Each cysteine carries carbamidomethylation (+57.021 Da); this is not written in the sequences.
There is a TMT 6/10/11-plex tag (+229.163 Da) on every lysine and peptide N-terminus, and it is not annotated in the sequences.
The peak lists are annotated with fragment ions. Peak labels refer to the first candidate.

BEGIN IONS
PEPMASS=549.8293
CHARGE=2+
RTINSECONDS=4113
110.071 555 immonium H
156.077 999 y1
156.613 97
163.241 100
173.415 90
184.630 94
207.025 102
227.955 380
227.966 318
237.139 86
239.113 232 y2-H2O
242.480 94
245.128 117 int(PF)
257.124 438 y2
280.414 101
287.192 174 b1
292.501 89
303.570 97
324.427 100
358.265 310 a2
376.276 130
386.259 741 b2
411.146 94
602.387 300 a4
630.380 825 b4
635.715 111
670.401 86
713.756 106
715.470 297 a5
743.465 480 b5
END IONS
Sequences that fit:
#1 GVPFLVTH - 99%
Molecular formula: C50[13C]4H84N11[15N]O12 | Theoretical neutral mass: 1097.6436 Da | Precursor error: +0.4 ppm | Intensity explained: 71% | Bonds covered: 6 of 7 | Source protein: Small ribosomal subunit protein eS4 (RpS4, P41042) | Organism: Drosophila melanogaster

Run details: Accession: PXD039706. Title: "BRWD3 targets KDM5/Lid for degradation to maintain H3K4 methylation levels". organism=Drosophila melanogaster. Experimental condition: material: embryos; time: 18-24 h after egg laying; extract: anti-HA immunoprecipitation; mixed conditions: BRWD3-HA IP and Oregon-R control IP, 3 replicates each. For digestion, trypsin was used. Which instrument and fragmentation? Orbitrap Fusion and HCD.